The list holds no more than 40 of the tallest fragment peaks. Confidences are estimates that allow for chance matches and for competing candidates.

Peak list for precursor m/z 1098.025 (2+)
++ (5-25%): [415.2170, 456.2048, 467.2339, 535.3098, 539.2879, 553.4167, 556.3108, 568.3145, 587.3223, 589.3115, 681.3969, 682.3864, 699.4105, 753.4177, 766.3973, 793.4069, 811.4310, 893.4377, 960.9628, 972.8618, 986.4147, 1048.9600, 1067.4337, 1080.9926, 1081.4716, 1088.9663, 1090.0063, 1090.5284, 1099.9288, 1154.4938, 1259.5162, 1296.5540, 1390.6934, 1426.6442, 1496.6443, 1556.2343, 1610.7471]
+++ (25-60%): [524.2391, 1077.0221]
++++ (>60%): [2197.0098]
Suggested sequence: ITEAK[Carbamyl]LAEC[Carbamidomethyl]QDQLQGYER (confidence 0.40); or something else (confidence 0.60)
Fragment ions:
  524.2391 y4
  1296.5540 y10
  568.3145 b5-H2O
  699.4105 b6
  1496.6443 y12
  681.3969 b6-H2O
  753.4177 b7-NH3
  682.3864 b6-NH3
  893.4377 y7
  467.2339 y3
  415.2170 b4

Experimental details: The sample was taken from Mus musculus. Sperm lysed in 8 M urea with protease inhibitors, sonicated, BCA-quantified, trypsin-digested, TMT-labelled; UPLC coupled to timsTOF Pro; MaxQuant search against UniProt mouse. Proteins were digested with trypsin. Measured on timsTOF Pro. Fragment peaks have been charge-reduced to 1+ wherever their charge could be determined.